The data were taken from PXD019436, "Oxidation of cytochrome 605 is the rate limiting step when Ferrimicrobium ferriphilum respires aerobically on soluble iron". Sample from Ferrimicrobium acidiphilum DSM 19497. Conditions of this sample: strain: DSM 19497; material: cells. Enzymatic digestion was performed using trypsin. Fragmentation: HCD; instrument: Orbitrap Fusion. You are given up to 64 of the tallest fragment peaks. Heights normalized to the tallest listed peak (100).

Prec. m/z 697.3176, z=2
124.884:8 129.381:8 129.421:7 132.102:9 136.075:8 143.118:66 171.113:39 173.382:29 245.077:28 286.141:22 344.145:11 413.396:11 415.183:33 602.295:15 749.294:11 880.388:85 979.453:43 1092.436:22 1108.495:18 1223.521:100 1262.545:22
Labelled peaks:
mz,ion
132.10,y1 +L
602.30,y5
880.39,y7 +YD
979.45,y8 +V
1108.50,y9 +E
1223.52,y10 +D
171.11,b2 +AV
286.14,b3 +D
415.18,b4 +E
1262.55,b11
143.12,a2
245.08,DE internal
344.15,VDE internal
136.08,Y immonium
Assignment: AVDEVYDHFGEL [confident]
Error: +0.6 ppm
Cleavages seen: 6 of 11
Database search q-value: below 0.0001
Protein match: Gluconate 5-dehydrogenase (gno, A0A0D8FTQ0)
Location: 64-75
Observed mass: 1392.621 Da
Residues whose order the peaks leave open: A1-V2, Y6-D7, H8-E11